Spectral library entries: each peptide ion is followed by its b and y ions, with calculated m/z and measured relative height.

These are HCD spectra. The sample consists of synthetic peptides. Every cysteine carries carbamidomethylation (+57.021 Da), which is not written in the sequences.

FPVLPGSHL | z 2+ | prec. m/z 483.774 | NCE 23
{245.1284, 210} <b2+>
{255.6372, 30} <y5++>
{269.1608, 40} <y2+>
{344.1969, 200} <b3+>
{410.2398, 999} <y8++>
{413.2143, 20} <y4+>
{418.2267, 130} <b8++>
{457.2809, 220} <b4+>
{510.2671, 809} <y5+>
{623.3511, 330} <y6+>
{698.3872, 20} <b7+>
{722.4196, 340} <y7+>
{819.4723, 80} <y8+>
{835.4461, 20} <b8+>

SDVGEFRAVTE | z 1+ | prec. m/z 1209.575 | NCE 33
{249.1081, 30} <y2+>
{302.1347, 30} <b3+>
{359.1561, 40} <b4+>
{488.1987, 80} <b5+>
{575.3148, 40} <y5+>
{635.2672, 30} <b6+>
{722.3832, 330} <y6+>
{791.3682, 130} <b7+>
{862.4053, 30} <b8+>
{908.4472, 30} <y8+>
{961.4738, 30} <b9+>
{1007.5156, 999} <y9+>
{1062.5215, 50} <b10+>

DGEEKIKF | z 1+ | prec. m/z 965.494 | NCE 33
{173.0557, 100} <b2+>
{294.1812, 190} <y2+>
{302.0983, 619} <b3+>
{407.2653, 40} <y3+>
{431.1409, 719} <b4+>
{535.3602, 150} <y4+>
{559.2358, 260} <b5+>
{664.4028, 80} <y5+>
{672.3199, 999} <b6+>
{800.4149, 110} <b7+>
{850.4669, 90} <y7+>

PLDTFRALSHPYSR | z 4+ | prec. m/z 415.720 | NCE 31
{175.1190, 70} <y1+>
{211.1441, 60} <b2+>
{261.6372, 879} <y4++>
{326.1711, 40} <b3+>
{330.1666, 40} <y5++>
{365.6978, 10} <b6++>
{401.2163, 30} <b7++>
{425.2143, 470} <y3+>
{427.2187, 30} <b4+>
{445.5703, 90} <y11+++>
{457.7584, 20} <b8++>
{465.7432, 20} <y8++>
{483.9126, 190} <y12+++>
{501.2744, 40} <b9++>
{521.6073, 300} <y13+++>
{522.2671, 999} <y4+>
{569.8038, 20} <b10++>
{617.3280, 20} <y10++>
{659.3260, 30} <y5+>
{667.8518, 80} <y11++>
{725.3653, 110} <y12++>
{746.3580, 20} <y6+>
{801.4254, 10} <b7+>
{914.5094, 20} <b8+>
{1001.5414, 70} <b9+>

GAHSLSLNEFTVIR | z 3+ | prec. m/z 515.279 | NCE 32
{175.1190, 280} <y1+>
{266.1248, 90} <b3+>
{288.2030, 280} <y2+>
{318.1974, 30} <y5++>
{353.1568, 60} <b4+>
{387.2714, 310} <y3+>
{455.2249, 50} <b9++>
{466.2408, 110} <b5+>
{488.3191, 999} <y4+>
{553.2729, 220} <b6+>
{635.3875, 729} <y5+>
{666.3569, 180} <b7+>
{764.4301, 220} <y6+>
{780.3999, 140} <b8+>
{878.4730, 130} <y7+>
{909.4424, 130} <b9+>

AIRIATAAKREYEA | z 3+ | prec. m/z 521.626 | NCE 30
{185.1284, 82} <b2+>
{219.0975, 62} <y2+>
{263.1790, 31} <b5++>
{313.7029, 82} <b6++>
{341.2296, 82} <b3+>
{349.2214, 72} <b7++>
{382.1609, 31} <y3+>
{398.2034, 72} <y6++>
{433.7220, 196} <y7++>
{454.3136, 62} <b4+>
{469.2405, 185} <y8++>
{519.7643, 82} <y9++>
{525.3508, 268} <b5+>
{526.8380, 113} <b10++>
{591.3593, 299} <b11++>
{611.8250, 51} <y11++>
{626.3984, 391} <b6+>
{667.3046, 196} <y5+>
{672.8909, 587} <b12++>
{689.8755, 51} <y12++>
{697.4355, 422} <b7+>
{737.4122, 999} <b13++>
{746.4175, 196} <y13++>
{768.4727, 175} <b8+>
{795.3995, 309} <y6+>
{866.4366, 268} <y7+>
{937.4738, 82} <y8+>
{1038.5215, 31} <y9+>

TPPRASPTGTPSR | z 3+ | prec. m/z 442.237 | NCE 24
{180.1055, 40} <y3++>
{199.1077, 110} <b2+>
{305.6690, 30} <b6++>
{354.1954, 40} <b7++>
{358.1903, 60} <y7++>
{359.2037, 150} <y3+>
{404.7192, 30} <b8++>
{433.2299, 30} <b9++>
{460.2514, 30} <y4+>
{483.7538, 20} <b10++>
{515.2755, 10} <y10++>
{517.2729, 150} <y5+>
{563.8018, 999} <y11++>
{610.3307, 80} <b6+>
{612.3282, 150} <y12++>
{618.3206, 60} <y6+>
{715.3734, 30} <y7+>
{808.4312, 10} <b8+>
{865.4526, 30} <b9+>

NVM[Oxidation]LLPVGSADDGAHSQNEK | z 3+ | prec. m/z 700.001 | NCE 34
{147.1128, 100} <y1+>
{214.1186, 160} <b2+>
{361.1540, 629} <b3+>
{390.1983, 100} <y3+>
{474.2381, 230} <b4+>
{493.2203, 40} <y9++>
{518.2569, 30} <y4+>
{550.7338, 30} <y10++>
{587.3221, 50} <b5+>
{605.2889, 210} <y5+>
{629.7684, 30} <y12++>
{658.2791, 360} <y13++>
{707.8133, 200} <y14++>
{742.3478, 200} <y6+>
{756.3397, 999} <y15++>
{812.8817, 100} <y16++>
{813.3849, 120} <y7+>
{870.4064, 240} <y8+>
{985.4333, 170} <y9+>
{1100.4603, 90} <y10+>
{1171.4974, 130} <y11+>
{1258.5294, 100} <y12+>
{1315.5509, 380} <y13+>
{1414.6194, 90} <y14+>
{1511.6721, 170} <y15+>

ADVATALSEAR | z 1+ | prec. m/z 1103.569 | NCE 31
{175.1190, 180} <y1+>
{246.1561, 290} <y2+>
{286.1397, 50} <b3+>
{357.1768, 40} <b4+>
{375.1987, 20} <y3+>
{458.2245, 60} <b5+>
{462.2307, 30} <y4+>
{529.2617, 100} <b6+>
{575.3148, 20} <y5+>
{642.3457, 70} <b7+>
{646.3519, 40} <y6+>
{729.3777, 20} <b8+>
{747.3995, 30} <y7+>
{818.4366, 30} <y8+>
{917.5051, 999} <y9+>

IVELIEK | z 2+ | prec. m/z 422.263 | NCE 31
{147.1128, 180} <y1+>
{213.1598, 320} <b2+>
{276.1554, 559} <y2+>
{342.2024, 420} <b3+>
{389.2395, 420} <y3+>
{455.2864, 70} <b4+>
{502.3235, 450} <y4+>
{631.3661, 999} <y5+>
{730.4345, 859} <y6+>

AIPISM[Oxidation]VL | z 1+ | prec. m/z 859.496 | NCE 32
{185.1284, 50} <b2+>
{231.1703, 50} <y2+>
{282.1812, 160} <b3+>
{378.2057, 100} <y3+>
{395.2653, 40} <b4+>
{465.2378, 220} <y4+>
{482.2973, 30} <b5+>
{578.3218, 20} <y5+>
{629.3327, 60} <b6+>
{675.3746, 999} <y6+>
{728.4011, 60} <b7+>